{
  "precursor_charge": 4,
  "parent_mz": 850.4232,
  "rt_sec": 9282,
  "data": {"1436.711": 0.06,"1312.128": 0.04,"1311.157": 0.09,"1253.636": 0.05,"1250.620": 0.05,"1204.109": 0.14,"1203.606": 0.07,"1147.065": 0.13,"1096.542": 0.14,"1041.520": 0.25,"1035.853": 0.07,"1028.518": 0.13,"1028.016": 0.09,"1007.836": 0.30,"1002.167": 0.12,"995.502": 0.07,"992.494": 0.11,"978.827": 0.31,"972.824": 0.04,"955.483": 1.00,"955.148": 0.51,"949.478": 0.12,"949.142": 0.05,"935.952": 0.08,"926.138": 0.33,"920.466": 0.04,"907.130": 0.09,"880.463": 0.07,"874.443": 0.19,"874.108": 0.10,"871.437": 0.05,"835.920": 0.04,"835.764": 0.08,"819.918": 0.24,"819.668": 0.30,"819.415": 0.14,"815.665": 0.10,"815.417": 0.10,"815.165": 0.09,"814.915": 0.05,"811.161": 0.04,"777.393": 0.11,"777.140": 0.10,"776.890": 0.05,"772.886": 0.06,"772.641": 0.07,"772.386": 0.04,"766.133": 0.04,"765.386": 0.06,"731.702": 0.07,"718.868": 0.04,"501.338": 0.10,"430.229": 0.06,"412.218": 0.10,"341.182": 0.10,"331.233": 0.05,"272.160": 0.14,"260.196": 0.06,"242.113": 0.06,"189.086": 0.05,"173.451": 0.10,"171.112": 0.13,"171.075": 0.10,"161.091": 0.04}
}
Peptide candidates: no peptide assigned

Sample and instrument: Study of urolithin metabolism by gut Enterocloster species. Cultures of E. asparagiformis, E. citroniae and E. pacaense were treated with urolithin M6 or DMSO vehicle, and untargeted proteomics was used to find proteins induced by the urolithin, leading to a 10-hydroxy urolithin dehydroxylase operon (uxd). Experimental condition: material: cell lysate; treatment: vehicle (DMSO); time: 4 h. The proteins underwent trypsin digestion. MS instrument: Orbitrap Fusion.